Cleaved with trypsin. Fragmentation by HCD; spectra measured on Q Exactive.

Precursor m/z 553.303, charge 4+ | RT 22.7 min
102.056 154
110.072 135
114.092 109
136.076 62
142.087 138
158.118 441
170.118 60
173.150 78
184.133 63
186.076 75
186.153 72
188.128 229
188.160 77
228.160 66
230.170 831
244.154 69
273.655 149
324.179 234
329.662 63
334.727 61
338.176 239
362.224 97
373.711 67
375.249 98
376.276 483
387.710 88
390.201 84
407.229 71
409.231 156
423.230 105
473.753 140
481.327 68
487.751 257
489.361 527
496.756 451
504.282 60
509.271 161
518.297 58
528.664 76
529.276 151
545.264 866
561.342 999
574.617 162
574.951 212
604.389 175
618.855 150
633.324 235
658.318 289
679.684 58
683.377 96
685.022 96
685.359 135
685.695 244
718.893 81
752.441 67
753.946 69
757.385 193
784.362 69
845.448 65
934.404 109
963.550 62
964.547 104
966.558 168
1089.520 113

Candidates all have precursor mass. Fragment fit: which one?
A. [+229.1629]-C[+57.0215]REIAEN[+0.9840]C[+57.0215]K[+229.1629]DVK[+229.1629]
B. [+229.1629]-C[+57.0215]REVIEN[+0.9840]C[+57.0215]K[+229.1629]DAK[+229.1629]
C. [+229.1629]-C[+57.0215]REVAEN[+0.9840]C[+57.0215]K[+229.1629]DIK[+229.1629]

[+229.1629]-C[+57.0215]REVAEN[+0.9840]C[+57.0215]K[+229.1629]DIK[+229.1629], listed as C.

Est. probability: 0.99
Ion assignments:
102.056  E immonium
230.170  intact tag
273.655  b2++
329.662  b3-NH3++
338.176  b3++
376.276  y1
387.710  b4++
390.201  b1
423.230  b5++
481.327  y4++
487.751  b6++
489.361  y2
518.297  internal C[+57.0215]K[+229.1629]
529.276  b2-NH3
545.264  b7++
561.342  y5++
574.617  b10+++
574.951  b10+++ isotope
604.389  y3
618.855  y6++
633.324  internal N[+0.9840]C[+57.0215]K[+229.1629]
658.318  b3-NH3
683.377  y7++
718.893  y8++
757.385  b4-NH3
845.448  b5
1089.520  b7